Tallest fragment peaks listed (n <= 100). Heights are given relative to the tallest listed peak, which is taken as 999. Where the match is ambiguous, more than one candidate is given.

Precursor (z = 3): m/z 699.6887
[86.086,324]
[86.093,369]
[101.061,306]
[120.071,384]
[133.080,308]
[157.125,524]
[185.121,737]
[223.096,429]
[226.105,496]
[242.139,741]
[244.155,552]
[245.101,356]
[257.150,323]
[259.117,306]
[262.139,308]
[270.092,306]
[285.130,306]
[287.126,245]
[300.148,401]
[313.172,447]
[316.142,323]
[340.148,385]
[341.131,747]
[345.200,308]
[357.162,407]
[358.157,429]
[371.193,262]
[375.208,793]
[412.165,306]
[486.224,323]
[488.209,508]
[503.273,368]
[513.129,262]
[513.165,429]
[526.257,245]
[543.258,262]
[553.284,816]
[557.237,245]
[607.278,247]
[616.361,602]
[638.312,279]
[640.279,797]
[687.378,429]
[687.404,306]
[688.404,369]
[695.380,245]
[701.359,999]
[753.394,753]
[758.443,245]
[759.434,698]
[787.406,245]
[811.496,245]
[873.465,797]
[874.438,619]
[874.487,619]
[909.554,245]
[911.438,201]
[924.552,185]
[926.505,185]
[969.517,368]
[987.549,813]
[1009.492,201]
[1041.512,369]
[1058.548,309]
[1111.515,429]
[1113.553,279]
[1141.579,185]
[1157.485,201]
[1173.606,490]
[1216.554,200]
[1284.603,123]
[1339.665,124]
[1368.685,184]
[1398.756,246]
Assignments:
* 262.139 = y2
* 503.273 = y4
* 616.361 = y5
* 687.404 = y6
* 758.443 = y7
* 873.465 = y8
* 969.517 = y9-NH3
* 1339.665 = b13
Peptide: ALGDPVFPQDALDAALQIDK [90%]
Theoretical neutral mass: 2096.0790 Da; Precursor mass error: -16.5 ppm; Intensity explained: 11%; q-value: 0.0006; Measured neutral mass: 2096.044 Da

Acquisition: Sample details: organism: Helicobacter pylori. The enzyme used for digestion was trypsin.